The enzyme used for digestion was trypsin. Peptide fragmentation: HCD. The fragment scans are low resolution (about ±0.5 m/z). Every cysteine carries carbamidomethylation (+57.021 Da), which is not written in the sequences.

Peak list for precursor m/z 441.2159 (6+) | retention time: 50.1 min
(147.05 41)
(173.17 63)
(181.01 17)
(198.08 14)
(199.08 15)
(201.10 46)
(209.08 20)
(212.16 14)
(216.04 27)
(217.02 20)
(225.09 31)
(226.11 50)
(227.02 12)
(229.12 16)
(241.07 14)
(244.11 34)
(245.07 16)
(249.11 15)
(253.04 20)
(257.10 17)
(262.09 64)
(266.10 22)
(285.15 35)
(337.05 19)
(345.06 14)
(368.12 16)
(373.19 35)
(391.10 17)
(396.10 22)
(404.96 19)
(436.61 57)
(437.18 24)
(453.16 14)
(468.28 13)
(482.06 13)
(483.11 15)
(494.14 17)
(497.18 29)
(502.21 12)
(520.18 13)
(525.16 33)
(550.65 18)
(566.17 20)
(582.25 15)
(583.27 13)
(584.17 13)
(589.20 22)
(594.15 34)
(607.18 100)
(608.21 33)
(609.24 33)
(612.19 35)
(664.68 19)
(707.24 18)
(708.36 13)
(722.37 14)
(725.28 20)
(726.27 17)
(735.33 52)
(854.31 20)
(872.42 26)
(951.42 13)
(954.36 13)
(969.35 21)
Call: LSQEFHSLEDKLDLDHKSEEDK
Confidence: 99%
Mods: none
Molecular formula: C113H176N30O43
Calculated monoisotopic mass: 2641.2508 Da
Mass error: +0.4 ppm
Share of listed intensity explained: 38%
Bonds covered: 9 of 21
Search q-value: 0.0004
Precursor neutral mass: 2641.252 Da
Ions assigned:
m/z 607.18: y5
m/z 262.09: y2
m/z 173.17: a2
m/z 735.33: y6
m/z 201.10: b2
m/z 147.05: y1
m/z 244.11: y2-H2O
m/z 608.21: y5 13C
m/z 872.42: y7
m/z 589.20: y5-H2O
m/z 969.35: y8-H2O
m/z 725.28: b6-NH3
m/z 391.10: y3
m/z 368.12: y6²⁺
m/z 954.36: b16²⁺
m/z 951.42: y16²⁺
m/z 520.18: y4
m/z 502.21: y4-H2O